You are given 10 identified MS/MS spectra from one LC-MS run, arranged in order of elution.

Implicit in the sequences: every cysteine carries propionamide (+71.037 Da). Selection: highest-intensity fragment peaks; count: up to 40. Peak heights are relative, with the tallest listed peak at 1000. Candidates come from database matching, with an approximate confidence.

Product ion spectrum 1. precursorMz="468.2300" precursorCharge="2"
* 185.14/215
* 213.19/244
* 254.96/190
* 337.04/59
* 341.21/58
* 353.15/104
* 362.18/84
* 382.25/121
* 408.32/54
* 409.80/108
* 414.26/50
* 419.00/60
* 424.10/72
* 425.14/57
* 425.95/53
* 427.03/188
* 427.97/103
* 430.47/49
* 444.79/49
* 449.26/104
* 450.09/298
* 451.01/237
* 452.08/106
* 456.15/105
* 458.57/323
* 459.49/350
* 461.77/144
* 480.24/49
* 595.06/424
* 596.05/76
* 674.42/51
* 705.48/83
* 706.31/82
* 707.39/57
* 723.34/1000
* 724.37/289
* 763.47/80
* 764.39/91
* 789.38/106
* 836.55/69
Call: VLQDMSDK
Certainty: 99%
PTMs: none; Precursor mass error: +2.6 ppm; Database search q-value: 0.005; Observed mass: 934.445 Da
What each peak is: y(4) 480.24, y(6) +QD 723.34, y(6)++ 362.18, y(7) +L 836.55, b(2) +VL 213.19, b(3) +Q 341.21, b(4) +D 456.15, b(6) +MS 674.42, b(7) +D 789.38, y(6)-H2O++ 353.15, y(7)-H2O++ 409.80, a(2) 185.14, p-H2O++ 459.49, y(6) M+1 724.37

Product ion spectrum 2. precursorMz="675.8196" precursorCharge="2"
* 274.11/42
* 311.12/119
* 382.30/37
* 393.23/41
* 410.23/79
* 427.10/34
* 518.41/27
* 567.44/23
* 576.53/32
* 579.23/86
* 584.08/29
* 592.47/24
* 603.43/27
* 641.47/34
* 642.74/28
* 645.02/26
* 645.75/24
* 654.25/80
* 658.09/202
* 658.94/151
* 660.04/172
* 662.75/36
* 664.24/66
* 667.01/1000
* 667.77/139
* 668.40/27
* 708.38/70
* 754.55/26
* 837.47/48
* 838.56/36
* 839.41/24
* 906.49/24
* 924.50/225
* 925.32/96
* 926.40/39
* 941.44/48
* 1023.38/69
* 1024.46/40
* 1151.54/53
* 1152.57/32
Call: QAQVSEEGEFAR
Certainty: 99%
PTMs: none; Precursor mass error: +2.6 ppm; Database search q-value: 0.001; Observed mass: 1349.625 Da
What each peak is: y(3) +FAR 393.23, y(5) +GE 579.23, y(6) +E 708.38, y(7) +E 837.47, y(8) +S 924.50, y(9) +V 1023.38, y(10) +Q 1151.54, b(4) 427.10, y(8)-H2O 906.49, b(3)-NH3 311.12, b(4)-NH3 410.23, b(9)-NH3 941.44, p-H2O++ 667.01, y(8) M+1 925.32, y(9) M+1 1024.46, y(10) M+1 1152.57

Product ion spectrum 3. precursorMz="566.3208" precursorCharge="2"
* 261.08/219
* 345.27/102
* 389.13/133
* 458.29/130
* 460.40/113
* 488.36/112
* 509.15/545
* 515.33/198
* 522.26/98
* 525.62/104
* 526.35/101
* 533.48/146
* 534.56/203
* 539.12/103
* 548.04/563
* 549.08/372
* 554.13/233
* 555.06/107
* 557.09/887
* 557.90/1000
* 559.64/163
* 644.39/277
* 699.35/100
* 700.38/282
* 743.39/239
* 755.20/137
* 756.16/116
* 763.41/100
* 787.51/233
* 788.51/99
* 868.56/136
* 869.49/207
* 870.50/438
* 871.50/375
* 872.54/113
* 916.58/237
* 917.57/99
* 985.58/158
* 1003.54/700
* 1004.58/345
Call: KSESELLGLR
Certainty: 99%
PTMs: none; Precursor mass error: -2.2 ppm; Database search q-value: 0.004; Observed mass: 1130.627 Da
What each peak is: y(4) 458.29, y(6) +EL 700.38, y(7) +S 787.51, y(8) +E 916.58, y(9) +S 1003.54, y(9)-H2O 985.58, y(3) or b(3) 345.27, p-H2O++ 557.09, y(7) M+1 788.51, y(8) M+1 917.57, y(9) M+1 1004.58

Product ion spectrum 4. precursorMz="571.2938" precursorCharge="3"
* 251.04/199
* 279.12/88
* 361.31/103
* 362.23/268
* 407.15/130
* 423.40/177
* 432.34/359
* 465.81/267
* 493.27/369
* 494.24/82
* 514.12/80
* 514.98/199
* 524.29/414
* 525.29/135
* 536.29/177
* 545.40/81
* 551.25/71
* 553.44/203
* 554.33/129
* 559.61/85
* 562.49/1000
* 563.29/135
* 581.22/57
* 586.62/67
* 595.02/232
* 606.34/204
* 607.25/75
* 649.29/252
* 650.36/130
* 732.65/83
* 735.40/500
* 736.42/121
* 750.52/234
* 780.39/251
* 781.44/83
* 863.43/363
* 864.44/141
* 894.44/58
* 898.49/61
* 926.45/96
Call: LVKENFEDNVYVSR
Certainty: 90%
PTMs: none; Precursor mass error: +1.1 ppm; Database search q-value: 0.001; Observed mass: 1710.860 Da
What each peak is: y(3) +VSR 361.31, y(4) +Y 524.29, y(12)++ 750.52, b(9)++ 545.40, b(10)++ +V 595.02, y(5)-NH3 606.34, b(9)-H2O++ 536.29, y(4) M+1 525.29, y(5)-NH3 M+1 607.25

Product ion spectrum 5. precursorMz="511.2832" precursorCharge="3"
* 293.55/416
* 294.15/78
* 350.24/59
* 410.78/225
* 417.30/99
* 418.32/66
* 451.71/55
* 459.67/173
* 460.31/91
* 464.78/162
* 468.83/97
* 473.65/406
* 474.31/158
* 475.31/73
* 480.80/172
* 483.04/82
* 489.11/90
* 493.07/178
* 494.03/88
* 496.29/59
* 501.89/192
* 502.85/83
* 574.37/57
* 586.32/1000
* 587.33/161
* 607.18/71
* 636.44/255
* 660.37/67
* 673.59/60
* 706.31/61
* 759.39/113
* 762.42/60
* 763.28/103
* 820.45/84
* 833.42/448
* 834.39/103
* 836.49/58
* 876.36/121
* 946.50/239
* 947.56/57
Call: LFTKEDVIPAGVDK
Certainty: 90%
PTMs: none; Precursor mass error: -1.0 ppm; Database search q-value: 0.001; Observed mass: 1530.828 Da
What each peak is: y(5) 489.11, y(6)++ +P 293.55, y(7)++ +I 350.24, b(7) 833.42, b(7)++ 417.30, b(8) +I 946.50, b(8)-H2O++ 464.78, a(6) 706.31, b(8)++ or y(13)+++ 473.65, b(7) M+1 834.39, b(8) M+1 947.56

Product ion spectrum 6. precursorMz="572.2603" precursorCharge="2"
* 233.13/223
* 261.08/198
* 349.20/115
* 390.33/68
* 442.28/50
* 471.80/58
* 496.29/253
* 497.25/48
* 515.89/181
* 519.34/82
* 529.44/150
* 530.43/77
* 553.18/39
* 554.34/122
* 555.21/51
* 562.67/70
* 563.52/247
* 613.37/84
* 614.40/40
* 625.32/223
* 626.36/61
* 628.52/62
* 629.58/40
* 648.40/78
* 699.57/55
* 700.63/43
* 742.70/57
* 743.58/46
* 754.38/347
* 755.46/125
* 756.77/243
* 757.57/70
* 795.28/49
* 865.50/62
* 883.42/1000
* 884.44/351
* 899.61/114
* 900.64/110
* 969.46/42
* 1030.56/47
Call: LFEEEFCR
Certainty: 99%
PTMs: only the fixed ones; Precursor mass error: -0.5 ppm; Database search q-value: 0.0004; Observed mass: 1142.506 Da
What each peak is: y(2) +CR 349.20, y(3) +F 496.29, y(4) +E 625.32, y(5) +E 754.38, y(6) +E 883.42, y(6)++ 442.28, y(7) +F 1030.56, y(7)++ 515.89, b(2) +LF 261.08, b(3) +E 390.33, b(4) +E 519.34, b(5) +E 648.40, b(6) +F 795.28, b(7) +C 969.46, y(6)-H2O 865.50, a(2) 233.13, p-H2O++ 563.52, y(3) M+1 497.25, y(4) M+1 626.36, y(5) M+1 755.46, y(6) M+1 884.44

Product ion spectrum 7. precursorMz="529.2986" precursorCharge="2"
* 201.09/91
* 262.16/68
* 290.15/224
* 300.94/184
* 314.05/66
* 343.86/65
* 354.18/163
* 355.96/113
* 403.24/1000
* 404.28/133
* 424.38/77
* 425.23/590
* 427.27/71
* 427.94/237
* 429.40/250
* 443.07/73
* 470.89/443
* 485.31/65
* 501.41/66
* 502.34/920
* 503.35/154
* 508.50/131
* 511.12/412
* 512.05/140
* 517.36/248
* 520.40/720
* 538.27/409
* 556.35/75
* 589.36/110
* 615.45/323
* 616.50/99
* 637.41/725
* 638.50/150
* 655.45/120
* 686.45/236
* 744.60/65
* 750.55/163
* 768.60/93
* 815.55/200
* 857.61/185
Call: ELEALVLDR
Certainty: 99%
PTMs: none; Precursor mass error: +1.1 ppm; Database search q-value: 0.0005; Observed mass: 1056.583 Da
What each peak is: y(2) +DR 290.15, y(3) +L 403.24, y(4) +V 502.34, y(5) +L 615.45, y(6) +A 686.45, y(6)++ 343.86, y(7) +E 815.55, b(5) 556.35, b(6) +V 655.45, b(7) +L 768.60, y(4)-NH3 485.31, b(3)-H2O 354.18, b(4)-H2O 425.23, b(5)-H2O 538.27, b(6)-H2O 637.41, b(7)-H2O 750.55, p-H2O++ 520.40, y(3) M+1 404.28, y(4) M+1 503.35, y(5) M+1 616.50, b(6)-H2O M+1 638.50

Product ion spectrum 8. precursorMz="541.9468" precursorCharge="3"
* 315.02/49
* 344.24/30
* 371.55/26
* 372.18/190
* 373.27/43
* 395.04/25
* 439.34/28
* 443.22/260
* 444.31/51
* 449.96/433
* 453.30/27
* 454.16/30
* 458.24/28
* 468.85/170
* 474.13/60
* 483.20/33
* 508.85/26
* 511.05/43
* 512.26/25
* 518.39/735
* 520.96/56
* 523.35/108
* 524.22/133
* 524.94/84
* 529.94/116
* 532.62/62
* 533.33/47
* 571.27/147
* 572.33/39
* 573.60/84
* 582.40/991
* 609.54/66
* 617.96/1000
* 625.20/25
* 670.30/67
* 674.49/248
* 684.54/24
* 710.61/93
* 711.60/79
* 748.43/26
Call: EFLAQVNYLYAHR
Certainty: 90%
PTMs: none; Precursor mass error: -1.2 ppm; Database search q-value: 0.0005; Observed mass: 1622.819 Da
What each peak is: y(7)++ 468.85, y(8)++ +V 518.39, y(9)++ +Q 582.40, y(10)++ +A 617.96, y(11)++ +L 674.49, y(11)+++ 449.96, b(3)-H2O 372.18, b(4)-H2O 443.22, b(5)-H2O 571.27, b(3)-H2O M+1 373.27, b(4)-H2O M+1 444.31

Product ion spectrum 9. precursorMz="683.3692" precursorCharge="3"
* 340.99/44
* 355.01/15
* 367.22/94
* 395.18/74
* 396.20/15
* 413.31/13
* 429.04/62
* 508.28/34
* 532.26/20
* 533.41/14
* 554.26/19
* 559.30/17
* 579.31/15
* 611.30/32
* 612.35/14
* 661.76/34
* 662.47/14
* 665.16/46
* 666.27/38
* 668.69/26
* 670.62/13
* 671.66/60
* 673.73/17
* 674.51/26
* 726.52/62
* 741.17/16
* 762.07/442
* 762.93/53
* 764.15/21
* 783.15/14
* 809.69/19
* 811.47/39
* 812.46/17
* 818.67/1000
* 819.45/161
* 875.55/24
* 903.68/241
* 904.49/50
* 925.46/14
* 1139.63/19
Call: EIGIIADDLVDKSFGTGAVK
Certainty: 90%
PTMs: none; Precursor mass error: +1.0 ppm; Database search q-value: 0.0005; Observed mass: 2047.086 Da
What each peak is: y(12)++ 611.30, y(14)++ +DD 726.52, y(15)++ +A 762.07, y(16)++ +I 818.67, y(18)++ +GI 903.68, b(4)-H2O 395.18, b(4)-H2O M+1 396.20

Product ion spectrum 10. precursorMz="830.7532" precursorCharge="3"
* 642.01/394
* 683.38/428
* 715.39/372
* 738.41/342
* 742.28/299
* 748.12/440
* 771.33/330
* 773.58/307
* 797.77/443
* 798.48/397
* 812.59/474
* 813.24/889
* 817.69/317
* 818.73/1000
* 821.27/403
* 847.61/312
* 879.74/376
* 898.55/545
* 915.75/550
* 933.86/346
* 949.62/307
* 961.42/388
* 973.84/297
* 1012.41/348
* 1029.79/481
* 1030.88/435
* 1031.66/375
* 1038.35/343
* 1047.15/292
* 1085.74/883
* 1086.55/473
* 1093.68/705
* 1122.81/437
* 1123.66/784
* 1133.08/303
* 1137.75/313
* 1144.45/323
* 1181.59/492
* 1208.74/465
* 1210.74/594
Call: LIGLEVINVEGATGYYDTNYTGK
Certainty: 90%
PTMs: none; Precursor mass error: +2.1 ppm; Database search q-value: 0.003; Observed mass: 2489.238 Da
What each peak is: y(6) 683.38, y(7) +D 798.48, y(8) +Y 961.42, y(10) +GY 1181.59, y(11)++ +T 642.01, b(11) 1137.75, b(12) +A 1208.74, b(20)++ 1093.68, b(21)++ +T 1144.45, y(18)-H2O++ 973.84

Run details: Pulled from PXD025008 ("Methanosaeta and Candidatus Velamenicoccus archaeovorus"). The sample: run type: fraction series; organism: Methanosaeta and Candidatus Velamenicoccus archaeovorus (enrichment culture); material: cells; medium: methanogenic medium with limonene as carbon source; fraction: gel slice 01. The enzyme used for digestion was trypsin. Precursors were fragmented using CID; instrument: LTQ Orbitrap Velos. Fragment tolerance: 0.5 m/z.